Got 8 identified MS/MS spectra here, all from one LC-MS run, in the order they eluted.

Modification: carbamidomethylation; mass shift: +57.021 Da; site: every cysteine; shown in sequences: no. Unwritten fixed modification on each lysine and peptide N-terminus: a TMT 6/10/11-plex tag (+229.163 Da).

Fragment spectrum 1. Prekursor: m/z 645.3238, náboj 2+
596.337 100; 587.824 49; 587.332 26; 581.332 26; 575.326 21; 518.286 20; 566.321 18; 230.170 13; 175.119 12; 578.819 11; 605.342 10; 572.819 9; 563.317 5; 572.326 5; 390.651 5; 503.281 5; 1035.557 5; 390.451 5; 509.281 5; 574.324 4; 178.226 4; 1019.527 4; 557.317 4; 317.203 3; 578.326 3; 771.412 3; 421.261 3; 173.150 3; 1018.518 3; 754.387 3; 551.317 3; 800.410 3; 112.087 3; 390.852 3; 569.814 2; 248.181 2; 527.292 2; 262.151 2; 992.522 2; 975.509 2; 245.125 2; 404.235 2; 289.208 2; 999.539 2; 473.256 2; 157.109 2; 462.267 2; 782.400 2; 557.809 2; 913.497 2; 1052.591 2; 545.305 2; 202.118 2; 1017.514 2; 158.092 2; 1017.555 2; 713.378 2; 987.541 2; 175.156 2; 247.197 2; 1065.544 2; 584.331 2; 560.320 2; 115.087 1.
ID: SSS(+79.97)RTSISR
Certainty: probable, 85%
Close rivals: SS(+79.97)SRTSISR (unlikely, 5%)
The peaks do not settle the modification site.
Precursor error: -0.7 ppm
Cleavages seen: 6 of 8
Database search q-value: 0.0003
Measured neutral mass: 1288.633 Da
Fragment annotation under the best match: 175.119 -> y1; 262.151 -> y2; 462.267 -> y4; 563.317 -> y5; 317.203 -> b1; 404.235 -> b2; 157.109 -> y1-H2O; 158.092 -> y1-NH3; 245.125 -> y2-NH3; 545.305 -> y5-H2O; 473.256 -> b3-H3PO4; 1017.555 -> b8-H3PO4; 509.281 -> b8-H3PO4++; 289.208 -> a1; 596.337 -> precursor-H3PO4++; 112.087 -> imm R-NH3; 230.170 -> intact tag

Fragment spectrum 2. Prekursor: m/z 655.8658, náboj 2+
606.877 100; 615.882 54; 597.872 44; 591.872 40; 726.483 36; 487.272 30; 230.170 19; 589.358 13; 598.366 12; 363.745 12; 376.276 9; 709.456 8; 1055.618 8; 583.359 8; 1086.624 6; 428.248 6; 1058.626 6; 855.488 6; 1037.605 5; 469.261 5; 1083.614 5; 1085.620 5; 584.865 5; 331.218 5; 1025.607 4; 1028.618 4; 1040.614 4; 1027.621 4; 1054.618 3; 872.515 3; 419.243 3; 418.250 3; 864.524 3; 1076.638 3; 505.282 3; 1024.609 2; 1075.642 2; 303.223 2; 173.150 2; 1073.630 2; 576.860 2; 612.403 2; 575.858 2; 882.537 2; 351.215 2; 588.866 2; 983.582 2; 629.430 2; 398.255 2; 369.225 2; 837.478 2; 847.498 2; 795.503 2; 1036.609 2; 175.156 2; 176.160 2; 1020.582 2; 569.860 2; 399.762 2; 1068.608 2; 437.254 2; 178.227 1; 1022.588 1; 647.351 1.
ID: TSS(+79.97)PPRK
Certainty: confident, 99%
Precursor error: +0.7 ppm
Cleavages seen: 5 of 6
Measured neutral mass: 1309.717 Da
Fragment annotation: 376.276 -> y1; 629.430 -> y3; 726.483 -> y4; 363.745 -> y4++; 331.218 -> b1; 418.250 -> b2; 612.403 -> y3-NH3; 709.456 -> y4-NH3; 795.503 -> y5-H3PO4; 398.255 -> y5-H3PO4++; 882.537 -> y6-H3PO4; 487.272 -> b3-H3PO4; 837.478 -> b6-H3PO4; 419.243 -> b6-H3PO4++; 303.223 -> a1; 606.877 -> precursor-H3PO4++; 647.351 -> precursor-NH3++; 351.215 -> internal PPR; 230.170 -> intact tag

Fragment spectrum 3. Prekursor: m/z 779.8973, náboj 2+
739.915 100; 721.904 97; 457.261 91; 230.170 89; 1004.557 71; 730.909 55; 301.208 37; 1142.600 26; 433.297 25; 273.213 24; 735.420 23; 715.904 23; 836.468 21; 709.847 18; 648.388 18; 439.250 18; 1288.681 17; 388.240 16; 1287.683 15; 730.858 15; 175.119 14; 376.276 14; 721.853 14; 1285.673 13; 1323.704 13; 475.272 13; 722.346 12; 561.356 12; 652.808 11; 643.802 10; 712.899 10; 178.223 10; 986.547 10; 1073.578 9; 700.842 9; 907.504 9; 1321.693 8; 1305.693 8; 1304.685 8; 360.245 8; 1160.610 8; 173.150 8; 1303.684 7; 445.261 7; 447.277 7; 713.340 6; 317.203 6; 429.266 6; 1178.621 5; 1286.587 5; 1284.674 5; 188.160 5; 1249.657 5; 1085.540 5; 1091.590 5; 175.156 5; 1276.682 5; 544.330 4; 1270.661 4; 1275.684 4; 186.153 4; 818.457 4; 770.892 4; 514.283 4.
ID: ASS(+79.97)PATSSQGK
Certainty: confident, 98%
Precursor error: -0.3 ppm
Cleavages seen: 10 of 10
Protein: Ribosome-binding protein 1 (Rrbp1, Q99PL5)
Measured neutral mass: 1557.780 Da
Fragment annotation: 376.276 -> y1; 433.297 -> y2; 561.356 -> y3; 648.388 -> y4; 735.420 -> y5; 836.468 -> y6; 907.504 -> y7; 1004.557 -> y8; 301.208 -> b1; 388.240 -> b2; 544.330 -> y3-NH3; 818.457 -> y6-H2O; 986.547 -> y8-H2O; 1073.578 -> y9-H3PO4; 1160.610 -> y10-H3PO4; 457.261 -> b3-H3PO4; 1085.540 -> b10-H3PO4; 273.213 -> a1; 360.245 -> a2; 730.909 -> precursor-H3PO4++; 770.892 -> precursor-H2O++; 230.170 -> intact tag

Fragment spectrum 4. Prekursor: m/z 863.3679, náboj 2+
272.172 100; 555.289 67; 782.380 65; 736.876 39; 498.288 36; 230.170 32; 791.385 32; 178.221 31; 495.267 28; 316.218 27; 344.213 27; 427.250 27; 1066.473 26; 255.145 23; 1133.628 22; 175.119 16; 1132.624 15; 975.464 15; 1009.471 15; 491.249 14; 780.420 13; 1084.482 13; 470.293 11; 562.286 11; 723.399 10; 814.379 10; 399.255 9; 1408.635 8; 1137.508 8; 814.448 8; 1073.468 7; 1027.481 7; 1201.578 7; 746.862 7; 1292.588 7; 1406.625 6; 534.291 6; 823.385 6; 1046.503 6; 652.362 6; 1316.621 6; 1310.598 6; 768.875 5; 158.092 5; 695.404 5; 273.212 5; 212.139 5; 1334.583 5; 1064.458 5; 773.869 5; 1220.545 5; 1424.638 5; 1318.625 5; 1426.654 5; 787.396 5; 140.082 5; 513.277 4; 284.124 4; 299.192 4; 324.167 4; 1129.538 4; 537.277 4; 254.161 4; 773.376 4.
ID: NM(+15.99)APGAGCS(+79.97)PGEPR
Certainty: confident, 99%
Precursor error: -0.1 ppm
Cleavages seen: 7 of 13
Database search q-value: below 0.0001
Protein: 182 kDa tankyrase-1-binding protein (Tnks1bp1, P58871)
Measured neutral mass: 1724.721 Da
Fragment annotation: 175.119 -> y1; 272.172 -> y2; 555.289 -> y5; 344.213 -> b1; 491.249 -> b2; 562.286 -> b3; 787.396 -> b6; 158.092 -> y1-NH3; 254.161 -> y2-H2O; 255.145 -> y2-NH3; 537.277 -> y5-H2O; 1066.473 -> y11-H3PO4; 1137.508 -> y12-H3PO4; 427.250 -> b2-CH4SO; 498.288 -> b3-CH4SO; 652.362 -> b5-CH4SO; 723.399 -> b6-CH4SO; 780.420 -> b7-CH4SO; 1073.468 -> b9-H3PO4; 316.218 -> a1; 534.291 -> a3; 814.379 -> precursor-H3PO4++; 284.124 -> internal PGE; 230.170 -> intact tag

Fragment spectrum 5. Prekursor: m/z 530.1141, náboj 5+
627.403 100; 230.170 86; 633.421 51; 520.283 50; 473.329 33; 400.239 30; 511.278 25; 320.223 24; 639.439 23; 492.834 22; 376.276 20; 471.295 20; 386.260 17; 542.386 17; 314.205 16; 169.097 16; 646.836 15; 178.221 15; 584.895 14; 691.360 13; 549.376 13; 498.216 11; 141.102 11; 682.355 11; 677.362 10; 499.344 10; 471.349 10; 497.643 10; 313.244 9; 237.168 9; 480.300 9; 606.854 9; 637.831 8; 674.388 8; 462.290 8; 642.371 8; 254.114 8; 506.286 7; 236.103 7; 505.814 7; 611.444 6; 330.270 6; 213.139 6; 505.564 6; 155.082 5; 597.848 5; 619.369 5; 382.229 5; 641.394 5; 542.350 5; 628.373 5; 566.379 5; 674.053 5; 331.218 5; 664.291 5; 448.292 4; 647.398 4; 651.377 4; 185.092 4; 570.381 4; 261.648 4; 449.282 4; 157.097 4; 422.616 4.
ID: TS(+79.97)PSKPSSAPALKPGPK
Certainty: probable, 95%
Precursor error: +0.5 ppm
Cleavages seen: 10 of 16
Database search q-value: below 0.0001
Protein: Microtubule-associated protein 4 (Map4, P27546)
Measured neutral mass: 2645.534 Da
Fragment annotation: 376.276 -> y1; 473.329 -> y2; 237.168 -> y2++; 627.403 -> y4; 314.205 -> y4++; 492.834 -> y5++; 549.376 -> y6++; 584.895 -> y7++; 633.421 -> y8++; 422.616 -> y8+++; 331.218 -> b1; 498.216 -> b2; 520.283 -> b5++; 691.360 -> b9++; 674.053 -> b13+++; 400.239 -> b2-H3PO4; 664.291 -> b4-H2O; 471.295 -> b5-H3PO4++; 511.278 -> b5-H2O++; 606.854 -> b8-H3PO4++; 646.836 -> b8-H2O++; 642.371 -> b9-H3PO4++; 682.355 -> b9-H2O++; 141.102 -> internal AP-CO; 155.082 -> internal PG; 157.097 -> internal PS-CO; 169.097 -> internal AP; 185.092 -> internal PS; 471.349 -> internal LK; 542.350 -> internal PSK; 542.386 -> internal ALK; 639.439 -> internal PALK; 230.170 -> intact tag; 674.388 -> b13+++ M+1

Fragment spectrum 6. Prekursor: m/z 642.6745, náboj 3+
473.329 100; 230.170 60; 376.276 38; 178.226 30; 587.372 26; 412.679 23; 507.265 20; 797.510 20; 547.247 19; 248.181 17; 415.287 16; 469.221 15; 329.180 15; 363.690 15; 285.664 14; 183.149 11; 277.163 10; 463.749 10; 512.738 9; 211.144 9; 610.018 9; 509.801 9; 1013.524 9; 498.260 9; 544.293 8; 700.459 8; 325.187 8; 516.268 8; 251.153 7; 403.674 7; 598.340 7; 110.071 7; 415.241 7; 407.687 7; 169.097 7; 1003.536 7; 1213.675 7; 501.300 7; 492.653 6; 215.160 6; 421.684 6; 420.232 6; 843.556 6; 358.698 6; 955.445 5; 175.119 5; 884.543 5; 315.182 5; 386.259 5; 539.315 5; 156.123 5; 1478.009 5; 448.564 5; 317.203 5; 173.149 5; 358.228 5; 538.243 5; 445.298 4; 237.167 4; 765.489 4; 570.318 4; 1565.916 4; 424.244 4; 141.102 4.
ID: RDS(+79.97)SSLSSPLNPK
Certainty: probable, 95%
Precursor error: -0.4 ppm
Cleavages seen: 9 of 12
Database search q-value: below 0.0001
Protein: Tyrosine-protein kinase BAZ1B (Baz1b, Q9Z277)
Measured neutral mass: 1925.002 Da
Fragment annotation: 376.276 -> y1; 473.329 -> y2; 237.167 -> y2++; 587.372 -> y3; 700.459 -> y4; 797.510 -> y5; 884.543 -> y6; 501.300 -> b2; 251.153 -> b2++; 421.684 -> b5++; 955.445 -> b6; 570.318 -> b3-H3PO4; 285.664 -> b3-H3PO4++; 329.180 -> b4-H3PO4++; 412.679 -> b5-H2O++; 469.221 -> b6-H2O++; 512.738 -> b7-H2O++; 516.268 -> b8-H3PO4++; 610.018 -> precursor-H3PO4+++; 183.149 -> internal PL-CO; 211.144 -> internal PL; 325.187 -> internal PLN; 230.170 -> intact tag

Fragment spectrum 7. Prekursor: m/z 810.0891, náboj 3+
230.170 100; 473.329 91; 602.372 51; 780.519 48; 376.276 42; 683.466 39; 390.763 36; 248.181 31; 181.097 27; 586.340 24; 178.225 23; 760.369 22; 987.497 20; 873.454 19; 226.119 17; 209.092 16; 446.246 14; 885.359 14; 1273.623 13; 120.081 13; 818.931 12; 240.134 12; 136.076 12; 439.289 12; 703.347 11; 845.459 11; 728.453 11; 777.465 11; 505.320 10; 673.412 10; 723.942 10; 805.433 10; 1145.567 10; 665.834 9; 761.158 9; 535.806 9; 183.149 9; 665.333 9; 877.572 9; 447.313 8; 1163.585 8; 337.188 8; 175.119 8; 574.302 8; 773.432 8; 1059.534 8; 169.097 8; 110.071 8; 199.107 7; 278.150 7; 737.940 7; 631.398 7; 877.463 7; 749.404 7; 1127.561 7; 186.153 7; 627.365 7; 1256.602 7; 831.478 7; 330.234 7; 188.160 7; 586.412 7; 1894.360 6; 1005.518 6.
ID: TDQEGLNASQPT(+79.97)PPPLPK
Certainty: confident, 99%
Precursor error: +0.1 ppm
Cleavages seen: 14 of 17
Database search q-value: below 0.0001
Protein: Inactive tyrosine-protein kinase PEAK1 (Peak1, Q69Z38)
Measured neutral mass: 2427.245 Da
Fragment annotation: 376.276 -> y1; 473.329 -> y2; 586.412 -> y3; 683.466 -> y4; 780.519 -> y5; 390.763 -> y5++; 877.572 -> y6; 439.289 -> y6++; 446.246 -> b2; 574.302 -> b3; 703.347 -> b4; 760.369 -> b5; 873.454 -> b6; 987.497 -> b7; 1145.567 -> b9; 1273.623 -> b10; 1127.561 -> b9-H2O; 1256.602 -> b10-NH3; 845.459 -> a6; 230.170 -> intact tag

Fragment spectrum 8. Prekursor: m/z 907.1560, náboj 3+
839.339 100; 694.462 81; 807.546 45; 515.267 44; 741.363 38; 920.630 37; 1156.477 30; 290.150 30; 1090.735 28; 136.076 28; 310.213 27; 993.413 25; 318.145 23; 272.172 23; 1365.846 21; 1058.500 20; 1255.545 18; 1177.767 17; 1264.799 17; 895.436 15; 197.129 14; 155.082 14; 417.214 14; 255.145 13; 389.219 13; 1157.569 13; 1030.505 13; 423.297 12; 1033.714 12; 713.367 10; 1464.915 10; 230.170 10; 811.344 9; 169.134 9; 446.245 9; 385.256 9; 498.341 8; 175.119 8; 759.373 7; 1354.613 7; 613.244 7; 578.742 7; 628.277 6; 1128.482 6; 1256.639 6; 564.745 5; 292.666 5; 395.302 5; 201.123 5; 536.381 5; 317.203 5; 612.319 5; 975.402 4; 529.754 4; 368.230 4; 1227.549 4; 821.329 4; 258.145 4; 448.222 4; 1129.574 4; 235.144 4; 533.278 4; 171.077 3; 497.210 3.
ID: SES(+79.97)PEPGYVVTSSGLLLPVLLPR
Certainty: confident, 99%
Precursor error: +0.5 ppm
Cleavages seen: 19 of 22
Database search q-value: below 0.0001
Protein: Alsin (Als2, Q920R0)
Measured neutral mass: 2718.446 Da
Fragment annotation: 175.119 -> y1; 272.172 -> y2; 385.256 -> y3; 498.341 -> y4; 694.462 -> y6; 807.546 -> y7; 920.630 -> y8; 1033.714 -> y9; 1090.735 -> y10; 1177.767 -> y11; 1264.799 -> y12; 1365.846 -> y13; 1464.915 -> y14; 317.203 -> b1; 446.245 -> b2; 613.244 -> b3; 839.339 -> b5; 993.413 -> b7; 1156.477 -> b8; 1255.545 -> b9; 1354.613 -> b10; 255.145 -> y2-NH3; 368.230 -> y3-NH3; 515.267 -> b3-H3PO4; 612.319 -> b4-H3PO4; 741.363 -> b5-H3PO4; 821.329 -> b5-H2O; 895.436 -> b7-H3PO4; 975.402 -> b7-H2O; 1058.500 -> b8-H3PO4; 1157.569 -> b9-H3PO4; 1256.639 -> b10-H3PO4; 811.344 -> a5; 1128.482 -> a8; 1227.549 -> a9; 155.082 -> internal PG; 169.134 -> internal PV-CO; 197.129 -> internal PV; 201.123 -> internal VT; 258.145 -> internal SGL; 310.213 -> internal LPV; 318.145 -> internal PGY; 417.214 -> internal PGYV; 423.297 -> internal LLPV; 136.076 -> imm Y; 230.170 -> intact tag

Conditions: The biological source of the sample is Mus musculus. Conditions of this sample: strain: mouse embryonic fibroblasts; material: cells; medium: 25 mM glucose medium; extract: Fe-NTA phosphopeptide enrichment; mixed genotypes: IRE1 knockout and IRE1 knockout with IRE1-HA re-expression. The protease used was trypsin. The spectra come from Orbitrap Fusion Lumos, and fragmentation was by HCD.